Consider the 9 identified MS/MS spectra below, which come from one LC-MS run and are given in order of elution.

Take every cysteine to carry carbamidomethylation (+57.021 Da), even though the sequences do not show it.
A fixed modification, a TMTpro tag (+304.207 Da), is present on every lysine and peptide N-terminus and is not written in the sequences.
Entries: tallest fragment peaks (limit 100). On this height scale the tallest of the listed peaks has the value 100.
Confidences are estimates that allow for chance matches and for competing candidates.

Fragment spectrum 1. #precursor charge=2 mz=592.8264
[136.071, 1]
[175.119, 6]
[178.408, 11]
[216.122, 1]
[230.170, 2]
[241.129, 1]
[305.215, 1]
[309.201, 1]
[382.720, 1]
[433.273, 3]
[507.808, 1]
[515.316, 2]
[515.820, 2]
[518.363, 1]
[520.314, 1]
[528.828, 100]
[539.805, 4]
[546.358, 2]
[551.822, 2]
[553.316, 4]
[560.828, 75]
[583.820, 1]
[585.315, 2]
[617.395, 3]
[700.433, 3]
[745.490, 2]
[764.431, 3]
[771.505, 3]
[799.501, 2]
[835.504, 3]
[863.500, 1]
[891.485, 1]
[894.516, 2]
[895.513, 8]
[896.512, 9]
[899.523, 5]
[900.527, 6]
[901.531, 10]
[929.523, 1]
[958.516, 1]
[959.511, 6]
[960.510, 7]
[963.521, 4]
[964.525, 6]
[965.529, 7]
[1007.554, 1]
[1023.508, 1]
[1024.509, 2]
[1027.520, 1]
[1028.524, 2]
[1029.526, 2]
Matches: {"QLAM[Oxidation]VM[Oxidation]R": "90%"}
Formula: C43[13C]7H90N12[15N]2O14S2
Calculated monoisotopic mass: 1183.6378 Da
Precursor error: +0.4 ppm
Fragment annotation: y(1) at 175.119, tag ion at 305.215, b(1) at 433.273, a(2) at 518.363, b(2) at 546.358, prec-CH4SO²⁺ at 560.828, prec-H2O²⁺ at 583.820, b(3) at 617.395, b(4)-CH4SO at 700.433, b(4) at 764.431, b(5)-CH4SO at 799.501, a(5) at 835.504, b(5) at 863.500

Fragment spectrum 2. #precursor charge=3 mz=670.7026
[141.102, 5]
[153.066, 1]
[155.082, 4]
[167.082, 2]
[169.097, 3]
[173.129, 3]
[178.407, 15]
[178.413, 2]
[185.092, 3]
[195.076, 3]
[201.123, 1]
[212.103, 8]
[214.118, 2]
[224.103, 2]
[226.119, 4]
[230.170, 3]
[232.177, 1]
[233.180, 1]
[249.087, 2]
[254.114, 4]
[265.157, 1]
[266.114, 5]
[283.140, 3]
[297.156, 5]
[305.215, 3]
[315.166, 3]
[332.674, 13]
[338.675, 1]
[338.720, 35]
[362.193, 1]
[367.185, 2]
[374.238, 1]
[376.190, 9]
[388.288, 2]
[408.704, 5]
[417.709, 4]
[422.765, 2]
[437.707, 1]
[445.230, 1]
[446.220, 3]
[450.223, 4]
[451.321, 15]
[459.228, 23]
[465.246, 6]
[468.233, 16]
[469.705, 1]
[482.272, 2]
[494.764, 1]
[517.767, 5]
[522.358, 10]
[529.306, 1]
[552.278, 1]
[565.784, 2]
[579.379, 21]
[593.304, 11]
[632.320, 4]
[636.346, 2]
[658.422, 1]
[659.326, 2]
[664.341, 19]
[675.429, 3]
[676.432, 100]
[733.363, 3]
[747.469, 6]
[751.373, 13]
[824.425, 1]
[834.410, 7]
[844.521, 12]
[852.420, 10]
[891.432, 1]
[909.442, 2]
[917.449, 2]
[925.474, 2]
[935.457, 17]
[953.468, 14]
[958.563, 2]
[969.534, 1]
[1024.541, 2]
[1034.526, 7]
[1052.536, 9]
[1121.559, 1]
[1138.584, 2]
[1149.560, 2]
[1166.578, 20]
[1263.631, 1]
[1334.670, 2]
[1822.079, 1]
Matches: {"CQASTTVNPAPGAK": "99%"}
Formula: C73[13C]14H146N20[15N]4O27S
Calculated monoisotopic mass: 2009.0861 Da
Precursor error: -0.1 ppm
Fragment annotation: internal-PA-CO at 141.102, internal-PG at 155.082, internal-PA at 169.097, internal-TV-CO at 173.129, internal-TV at 201.123, internal-NP at 212.103, internal-VN at 214.118, internal-APG at 226.119, internal-NPA at 283.140, internal-APGA at 297.156, tag ion at 305.215, internal-TVN at 315.166, y(4)²⁺ at 338.720, y(5)²⁺ at 374.238, y(6)²⁺ at 422.765, y(1) at 451.321, b(1) at 465.246, y(2) at 522.358, y(3) at 579.379, b(2) at 593.304, a(3) at 636.346, y(4)-H2O at 658.422, b(3) at 664.341, y(4) at 676.432, b(4)-H2O at 733.363, y(5) at 747.469, b(4) at 751.373, a(5) at 824.425, b(5)-H2O at 834.410, y(6) at 844.521, b(5) at 852.420, a(6) at 925.474, b(6)-H2O at 935.457, b(6) at 953.468, y(7) at 958.563, a(7) at 1024.541, b(7)-H2O at 1034.526, b(7) at 1052.536, a(8) at 1138.584, b(8)-NH3 at 1149.560, b(8) at 1166.578, b(9) at 1263.631, b(10) at 1334.670

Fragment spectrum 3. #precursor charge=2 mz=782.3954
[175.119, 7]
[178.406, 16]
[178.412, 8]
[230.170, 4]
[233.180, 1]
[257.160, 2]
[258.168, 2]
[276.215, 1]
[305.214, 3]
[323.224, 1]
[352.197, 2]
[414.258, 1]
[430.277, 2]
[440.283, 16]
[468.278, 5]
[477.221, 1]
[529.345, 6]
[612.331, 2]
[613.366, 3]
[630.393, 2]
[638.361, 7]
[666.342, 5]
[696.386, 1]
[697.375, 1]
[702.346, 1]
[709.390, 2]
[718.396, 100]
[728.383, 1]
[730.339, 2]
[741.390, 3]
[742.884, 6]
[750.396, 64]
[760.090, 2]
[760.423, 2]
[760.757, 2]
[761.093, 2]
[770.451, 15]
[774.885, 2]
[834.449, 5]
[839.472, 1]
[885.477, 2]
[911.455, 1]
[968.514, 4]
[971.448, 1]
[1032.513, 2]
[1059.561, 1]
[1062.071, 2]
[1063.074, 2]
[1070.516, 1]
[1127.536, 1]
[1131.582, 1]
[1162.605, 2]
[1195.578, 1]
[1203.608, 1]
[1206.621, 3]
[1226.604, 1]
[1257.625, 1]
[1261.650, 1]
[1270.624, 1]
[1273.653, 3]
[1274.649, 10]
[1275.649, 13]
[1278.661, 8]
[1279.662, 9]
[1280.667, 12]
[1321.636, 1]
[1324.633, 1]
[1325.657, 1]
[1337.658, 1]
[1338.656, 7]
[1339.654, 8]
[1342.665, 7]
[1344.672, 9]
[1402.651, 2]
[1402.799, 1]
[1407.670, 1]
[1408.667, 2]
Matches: {"YM[Oxidation]DGM[Oxidation]TVGVVR": "90%"}
Formula: C60[13C]7H111N15[15N]2O21S2
Calculated monoisotopic mass: 1562.7757 Da
Precursor error: +0.3 ppm
Fragment annotation: y(1) at 175.119, y(2)-NH3 at 257.160, tag ion at 305.214, y(4) at 430.277, a(1) at 440.283, b(1) at 468.278, y(5) at 529.345, y(6)-NH3 at 613.366, y(6) at 630.393, b(3)-CH4SO at 666.342, a(3) at 702.346, b(3) at 730.339, prec-CH4SO²⁺ at 750.396, y(8)-CH4SO at 770.451, y(8) at 834.449, y(9)-CH4SO at 885.477, b(6)-CH4SO at 971.448, y(10)-CH4SO at 1032.513, b(7)-CH4SO at 1070.516, b(8)-CH4SO at 1127.536, b(9)-CH4SO at 1226.604

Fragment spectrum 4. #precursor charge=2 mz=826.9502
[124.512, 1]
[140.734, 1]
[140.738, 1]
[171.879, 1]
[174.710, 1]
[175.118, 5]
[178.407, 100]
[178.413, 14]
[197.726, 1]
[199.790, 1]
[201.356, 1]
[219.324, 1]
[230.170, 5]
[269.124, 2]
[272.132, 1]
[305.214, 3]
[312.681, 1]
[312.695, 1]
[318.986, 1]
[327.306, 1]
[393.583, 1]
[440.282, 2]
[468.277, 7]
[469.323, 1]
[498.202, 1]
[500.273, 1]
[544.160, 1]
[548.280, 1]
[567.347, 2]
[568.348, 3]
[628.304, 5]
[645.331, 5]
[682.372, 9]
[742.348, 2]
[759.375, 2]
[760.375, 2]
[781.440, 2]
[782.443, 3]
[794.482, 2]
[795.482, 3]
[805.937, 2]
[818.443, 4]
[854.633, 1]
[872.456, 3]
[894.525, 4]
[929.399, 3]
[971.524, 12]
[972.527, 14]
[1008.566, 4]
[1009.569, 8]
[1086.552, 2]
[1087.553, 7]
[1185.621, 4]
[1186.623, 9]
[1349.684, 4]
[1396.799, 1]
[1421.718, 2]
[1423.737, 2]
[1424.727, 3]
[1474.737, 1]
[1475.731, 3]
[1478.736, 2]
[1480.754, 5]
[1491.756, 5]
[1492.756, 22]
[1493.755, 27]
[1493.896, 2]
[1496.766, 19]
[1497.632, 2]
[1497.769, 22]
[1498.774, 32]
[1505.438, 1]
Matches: {"YVDVLNPSGTQR": "99%"}
Formula: C66[13C]7H118N18[15N]2O23
Calculated monoisotopic mass: 1651.8854 Da
Precursor error: +0.3 ppm
Fragment annotation: y(1) at 175.118, tag ion at 305.214, a(1) at 440.282, b(1) at 468.277, y(5) at 548.280, b(2) at 567.347, y(6)-NH3 at 628.304, y(6) at 645.331, b(3) at 682.372, y(7)-NH3 at 742.348, y(7) at 759.375, b(4) at 781.440, prec-NH3²⁺ at 818.443, y(8) at 872.456, b(5) at 894.525, y(9) at 971.524, y(9) M+1 at 972.527, b(6) at 1008.566, y(10) at 1086.552, y(11) at 1185.621

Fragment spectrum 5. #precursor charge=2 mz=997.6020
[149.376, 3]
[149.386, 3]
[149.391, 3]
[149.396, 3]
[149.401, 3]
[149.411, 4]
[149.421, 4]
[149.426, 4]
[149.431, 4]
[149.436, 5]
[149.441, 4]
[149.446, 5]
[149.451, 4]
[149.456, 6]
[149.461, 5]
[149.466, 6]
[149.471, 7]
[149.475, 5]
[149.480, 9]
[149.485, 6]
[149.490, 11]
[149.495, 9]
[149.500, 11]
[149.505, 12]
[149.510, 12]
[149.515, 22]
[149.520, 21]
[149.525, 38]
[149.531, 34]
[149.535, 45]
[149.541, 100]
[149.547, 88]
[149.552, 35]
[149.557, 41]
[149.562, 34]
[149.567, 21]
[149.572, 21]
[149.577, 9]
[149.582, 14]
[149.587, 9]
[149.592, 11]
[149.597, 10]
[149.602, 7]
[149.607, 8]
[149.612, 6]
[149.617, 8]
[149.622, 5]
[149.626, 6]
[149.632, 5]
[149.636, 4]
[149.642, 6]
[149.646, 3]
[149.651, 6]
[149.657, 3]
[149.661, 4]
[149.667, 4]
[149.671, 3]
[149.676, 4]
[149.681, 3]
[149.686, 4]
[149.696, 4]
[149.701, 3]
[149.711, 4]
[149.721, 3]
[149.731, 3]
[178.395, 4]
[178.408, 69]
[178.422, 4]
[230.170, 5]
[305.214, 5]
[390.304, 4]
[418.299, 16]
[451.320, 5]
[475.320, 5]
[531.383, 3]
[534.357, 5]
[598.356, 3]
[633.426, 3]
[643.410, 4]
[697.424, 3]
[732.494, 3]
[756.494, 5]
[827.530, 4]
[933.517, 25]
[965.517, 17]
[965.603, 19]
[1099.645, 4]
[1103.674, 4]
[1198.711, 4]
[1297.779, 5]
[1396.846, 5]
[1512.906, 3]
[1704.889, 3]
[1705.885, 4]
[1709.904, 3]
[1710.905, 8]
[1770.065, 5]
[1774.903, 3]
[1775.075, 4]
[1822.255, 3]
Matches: {"LGPALATGNVVVM[Oxidation]K": "90%"}
Formula: C77[13C]14H158N18[15N]4O24S
Calculated monoisotopic mass: 1993.1891 Da
Precursor error: +0.2 ppm
Fragment annotation: tag ion at 305.214, a(1) at 390.304, b(1) at 418.299, y(1) at 451.320, b(2) at 475.320, y(2)-CH4SO at 534.357, y(2) at 598.356, y(3)-CH4SO at 633.426, b(4) at 643.410, y(3) at 697.424, y(4)-CH4SO at 732.494, b(5) at 756.494, b(6) at 827.530, prec-CH4SO²⁺ at 965.603, b(9) at 1099.645, y(8)-CH4SO at 1103.674, b(10) at 1198.711, b(11) at 1297.779, b(12) at 1396.846, y(13)-CH4SO at 1512.906

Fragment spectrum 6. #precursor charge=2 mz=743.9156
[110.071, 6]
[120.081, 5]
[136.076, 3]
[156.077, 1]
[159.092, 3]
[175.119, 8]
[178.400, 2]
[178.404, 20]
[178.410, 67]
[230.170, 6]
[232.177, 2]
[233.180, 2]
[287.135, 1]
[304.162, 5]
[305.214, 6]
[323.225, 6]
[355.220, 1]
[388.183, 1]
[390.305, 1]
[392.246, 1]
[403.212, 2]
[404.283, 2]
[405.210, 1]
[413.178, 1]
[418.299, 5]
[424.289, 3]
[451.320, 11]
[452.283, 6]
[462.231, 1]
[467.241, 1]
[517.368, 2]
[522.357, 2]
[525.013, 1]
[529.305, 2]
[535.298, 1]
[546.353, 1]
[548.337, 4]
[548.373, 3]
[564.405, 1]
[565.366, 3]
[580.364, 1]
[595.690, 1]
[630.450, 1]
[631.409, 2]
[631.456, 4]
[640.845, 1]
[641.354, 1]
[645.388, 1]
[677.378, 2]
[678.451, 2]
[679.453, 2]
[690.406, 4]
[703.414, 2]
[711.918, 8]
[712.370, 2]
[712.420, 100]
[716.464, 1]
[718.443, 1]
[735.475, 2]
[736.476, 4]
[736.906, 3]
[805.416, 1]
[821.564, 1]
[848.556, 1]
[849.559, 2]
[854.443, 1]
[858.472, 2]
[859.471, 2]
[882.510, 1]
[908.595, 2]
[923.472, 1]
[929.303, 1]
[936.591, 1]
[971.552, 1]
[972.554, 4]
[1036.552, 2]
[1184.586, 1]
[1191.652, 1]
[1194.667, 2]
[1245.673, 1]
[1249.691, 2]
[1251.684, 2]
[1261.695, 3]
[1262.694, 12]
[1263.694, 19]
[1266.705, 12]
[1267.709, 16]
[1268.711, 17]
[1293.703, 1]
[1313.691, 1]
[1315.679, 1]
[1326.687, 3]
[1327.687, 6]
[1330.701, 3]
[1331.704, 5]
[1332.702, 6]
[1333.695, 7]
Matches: {"FLLGISM[Oxidation]TER": "90%"}
Formula: C60[13C]7H112N14[15N]2O19S
Calculated monoisotopic mass: 1485.8186 Da
Precursor error: -1.3 ppm
Fragment annotation: immonium F at 120.081, y(1) at 175.119, y(2)-NH3 at 287.135, y(2) at 304.162, tag ion at 305.214, y(3)-NH3 at 388.183, y(3) at 405.210, a(1) at 424.289, b(1) at 452.283, b(2) at 565.366, b(3) at 678.451, prec-CH4SO²⁺ at 711.918, b(4) at 735.475, b(5) at 848.556, y(8)-CH4SO at 858.472, y(9)-CH4SO at 971.552

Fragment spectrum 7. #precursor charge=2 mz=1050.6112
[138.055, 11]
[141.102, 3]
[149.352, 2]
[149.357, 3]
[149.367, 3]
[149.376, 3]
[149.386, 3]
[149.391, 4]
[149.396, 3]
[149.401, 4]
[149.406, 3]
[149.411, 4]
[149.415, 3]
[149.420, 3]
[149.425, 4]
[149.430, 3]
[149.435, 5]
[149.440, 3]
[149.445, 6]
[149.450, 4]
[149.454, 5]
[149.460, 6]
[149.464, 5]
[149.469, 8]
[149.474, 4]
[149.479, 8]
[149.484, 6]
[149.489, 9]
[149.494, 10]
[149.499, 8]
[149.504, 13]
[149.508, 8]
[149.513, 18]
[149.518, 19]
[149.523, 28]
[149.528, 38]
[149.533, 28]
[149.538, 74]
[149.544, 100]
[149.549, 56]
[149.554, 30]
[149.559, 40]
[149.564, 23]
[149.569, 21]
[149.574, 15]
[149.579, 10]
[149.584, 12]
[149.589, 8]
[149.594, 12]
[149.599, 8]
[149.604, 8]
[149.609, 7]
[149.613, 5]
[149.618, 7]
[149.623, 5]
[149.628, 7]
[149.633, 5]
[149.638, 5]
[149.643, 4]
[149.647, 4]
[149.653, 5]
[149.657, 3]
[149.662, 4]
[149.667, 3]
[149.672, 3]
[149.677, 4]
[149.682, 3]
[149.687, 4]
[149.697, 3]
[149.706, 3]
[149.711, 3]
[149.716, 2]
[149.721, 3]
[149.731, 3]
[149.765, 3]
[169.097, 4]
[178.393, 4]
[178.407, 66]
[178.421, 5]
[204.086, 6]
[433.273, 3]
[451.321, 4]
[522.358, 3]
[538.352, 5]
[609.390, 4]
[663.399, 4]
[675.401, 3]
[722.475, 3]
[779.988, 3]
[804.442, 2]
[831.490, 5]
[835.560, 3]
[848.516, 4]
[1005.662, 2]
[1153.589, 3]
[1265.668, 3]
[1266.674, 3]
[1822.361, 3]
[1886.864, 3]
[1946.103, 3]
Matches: {"QLEEYQGILLASK": "90%"}
Formula: C83[13C]14H160N18[15N]4O28
Calculated monoisotopic mass: 2099.2124 Da
Precursor error: -2.1 ppm
Fragment annotation: b(1) at 433.273, y(1) at 451.321, y(2) at 538.352, y(3) at 609.390, b(3) at 675.401, y(4) at 722.475, b(4) at 804.442, y(5) at 835.560, y(7) at 1005.662, b(8) at 1265.668, b(8) M+1 at 1266.674

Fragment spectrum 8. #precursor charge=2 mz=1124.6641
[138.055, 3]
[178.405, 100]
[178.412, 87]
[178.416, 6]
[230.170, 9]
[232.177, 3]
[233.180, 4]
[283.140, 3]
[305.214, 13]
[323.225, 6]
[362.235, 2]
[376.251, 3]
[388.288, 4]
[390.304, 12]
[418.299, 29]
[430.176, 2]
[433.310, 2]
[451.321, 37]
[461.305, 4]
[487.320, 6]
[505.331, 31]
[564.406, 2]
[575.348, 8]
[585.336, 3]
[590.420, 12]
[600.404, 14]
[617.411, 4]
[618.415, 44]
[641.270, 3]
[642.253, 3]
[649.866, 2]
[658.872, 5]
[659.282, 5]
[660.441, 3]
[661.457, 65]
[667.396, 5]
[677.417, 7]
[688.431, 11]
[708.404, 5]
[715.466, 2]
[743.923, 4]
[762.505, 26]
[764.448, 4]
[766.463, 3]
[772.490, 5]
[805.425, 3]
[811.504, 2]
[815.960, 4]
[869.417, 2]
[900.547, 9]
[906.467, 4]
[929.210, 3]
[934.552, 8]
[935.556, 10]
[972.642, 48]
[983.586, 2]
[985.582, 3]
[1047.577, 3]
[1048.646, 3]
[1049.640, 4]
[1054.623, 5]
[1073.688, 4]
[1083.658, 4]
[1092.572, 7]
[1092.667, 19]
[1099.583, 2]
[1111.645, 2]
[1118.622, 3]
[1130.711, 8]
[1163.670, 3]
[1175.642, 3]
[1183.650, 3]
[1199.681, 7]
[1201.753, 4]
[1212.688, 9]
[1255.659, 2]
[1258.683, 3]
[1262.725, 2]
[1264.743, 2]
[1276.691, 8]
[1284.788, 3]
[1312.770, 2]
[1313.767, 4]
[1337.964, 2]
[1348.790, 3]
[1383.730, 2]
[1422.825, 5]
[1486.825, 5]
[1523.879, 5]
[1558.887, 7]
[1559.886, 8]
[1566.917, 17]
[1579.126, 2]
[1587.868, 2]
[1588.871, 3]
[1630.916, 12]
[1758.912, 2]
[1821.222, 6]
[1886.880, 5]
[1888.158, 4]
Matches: {"ISLPGQM[Oxidation]AGTPITPLK": "99%"}
Formula: C89[13C]14H176N20[15N]4O28S
Calculated monoisotopic mass: 2247.3158 Da
Precursor error: -0.9 ppm
Fragment annotation: internal-PGQ at 283.140, tag ion at 305.214, a(1) at 390.304, b(1) at 418.299, internal-PGQM[Oxidation] at 430.176, y(1)-H2O at 433.310, y(1) at 451.321, b(2)-H2O at 487.320, b(2) at 505.331, y(2) at 564.406, a(3) at 590.420, b(3)-H2O at 600.404, b(3) at 618.415, y(3) at 661.457, b(4) at 715.466, y(4) at 762.505, b(5) at 772.490, y(13)²⁺ at 815.960, b(6) at 900.547, y(6) at 972.642, b(7)-CH4SO at 983.586, b(7) at 1047.577, b(8)-CH4SO at 1054.623, y(7) at 1073.688, prec-CH4SO²⁺ at 1092.667, b(9)-CH4SO at 1111.645, b(8) at 1118.622, y(8) at 1130.711, b(9) at 1175.642, y(9) at 1201.753, b(10)-CH4SO at 1212.688, b(10)-H2O at 1258.683, b(10) at 1276.691, y(10)-CH4SO at 1284.788, y(10) at 1348.790, b(12)-CH4SO at 1422.825, b(12) at 1486.825, b(13)-CH4SO at 1523.879, a(13) at 1559.886, y(13)-CH4SO at 1566.917, b(13) at 1587.868, b(13) M+1 at 1588.871, y(13) at 1630.916

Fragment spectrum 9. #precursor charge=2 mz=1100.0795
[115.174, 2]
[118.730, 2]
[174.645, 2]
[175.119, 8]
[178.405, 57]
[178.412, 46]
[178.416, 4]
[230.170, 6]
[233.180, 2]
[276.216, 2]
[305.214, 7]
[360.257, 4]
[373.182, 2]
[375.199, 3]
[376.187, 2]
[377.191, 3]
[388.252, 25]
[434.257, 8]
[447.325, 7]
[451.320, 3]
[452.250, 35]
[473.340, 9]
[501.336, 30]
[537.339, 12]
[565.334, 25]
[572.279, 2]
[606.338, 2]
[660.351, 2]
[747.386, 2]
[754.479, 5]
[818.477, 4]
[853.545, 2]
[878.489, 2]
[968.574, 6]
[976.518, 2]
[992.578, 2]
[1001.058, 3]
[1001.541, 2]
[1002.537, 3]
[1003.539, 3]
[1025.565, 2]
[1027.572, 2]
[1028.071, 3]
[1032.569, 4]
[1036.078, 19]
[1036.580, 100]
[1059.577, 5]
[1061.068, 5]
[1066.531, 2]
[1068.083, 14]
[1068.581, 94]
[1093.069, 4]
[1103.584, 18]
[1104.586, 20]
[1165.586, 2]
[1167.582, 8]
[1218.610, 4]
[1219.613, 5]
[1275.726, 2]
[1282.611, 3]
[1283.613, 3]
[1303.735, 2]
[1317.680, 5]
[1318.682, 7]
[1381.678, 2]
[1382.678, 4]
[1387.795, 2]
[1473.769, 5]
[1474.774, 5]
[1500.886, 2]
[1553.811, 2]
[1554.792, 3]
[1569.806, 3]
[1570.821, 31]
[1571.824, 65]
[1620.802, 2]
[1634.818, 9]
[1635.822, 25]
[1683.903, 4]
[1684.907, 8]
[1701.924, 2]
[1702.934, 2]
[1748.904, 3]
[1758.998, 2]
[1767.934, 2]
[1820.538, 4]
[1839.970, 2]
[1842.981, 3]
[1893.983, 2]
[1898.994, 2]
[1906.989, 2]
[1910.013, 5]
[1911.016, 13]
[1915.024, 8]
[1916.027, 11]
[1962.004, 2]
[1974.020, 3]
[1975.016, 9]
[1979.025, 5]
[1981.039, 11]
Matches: {"M[Oxidation]IPGVVDTGLFINM[Oxidation]AER": "90%"}
Formula: C90[13C]7H160N22[15N]2O29S2
Calculated monoisotopic mass: 2198.1400 Da
Precursor error: +2.0 ppm
Fragment annotation: y(1) at 175.119, tag ion at 305.214, y(3) at 375.199, b(1) at 452.250, b(2)-CH4SO at 501.336, a(2) at 537.339, b(2) at 565.334, y(5)-CH4SO at 572.279, b(5)-CH4SO at 754.479, b(5) at 818.477, b(6)-CH4SO at 853.545, b(7)-CH4SO at 968.574, y(9)-CH4SO at 1002.537, y(9)-CH4SO M+1 at 1003.539, b(7) at 1032.569, y(9) at 1066.531, prec-CH4SO²⁺ at 1068.083, y(10)-CH4SO at 1103.584, y(10)-CH4SO M+1 at 1104.586, y(10) at 1167.582, y(11)-CH4SO at 1218.610, y(11)-CH4SO M+1 at 1219.613, a(10) at 1275.726, y(11) at 1282.611, y(11) M+1 at 1283.613, b(10) at 1303.735, y(12)-CH4SO at 1317.680, y(12)-CH4SO M+1 at 1318.682, y(12) at 1381.678, y(14)-CH4SO at 1473.769, y(14)-CH4SO M+1 at 1474.774, y(15)-CH4SO at 1570.821, y(15) at 1634.818, y(16)-CH4SO at 1683.903, y(16)-CH4SO M+1 at 1684.907

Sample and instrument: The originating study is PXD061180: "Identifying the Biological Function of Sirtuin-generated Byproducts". organism=Homo sapiens. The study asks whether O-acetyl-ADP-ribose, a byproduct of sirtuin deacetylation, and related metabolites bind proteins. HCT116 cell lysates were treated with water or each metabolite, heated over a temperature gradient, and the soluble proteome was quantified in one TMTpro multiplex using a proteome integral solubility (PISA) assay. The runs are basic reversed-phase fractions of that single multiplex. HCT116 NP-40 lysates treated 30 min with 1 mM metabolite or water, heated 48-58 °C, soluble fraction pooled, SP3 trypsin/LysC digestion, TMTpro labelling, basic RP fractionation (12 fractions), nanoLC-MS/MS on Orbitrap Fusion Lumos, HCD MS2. Sample details: strain: HCT116; material: cell lysate; extract: soluble fraction after 48-58 °C heat gradient; multiplexed treatments: water control, O-acetyl-ADP-ribose, ADP-ribose, nicotinamide, NAD, AMP (1 mM each). Digested with trypsin. Fragment spectra were generated by HCD and measured on Orbitrap Fusion Lumos.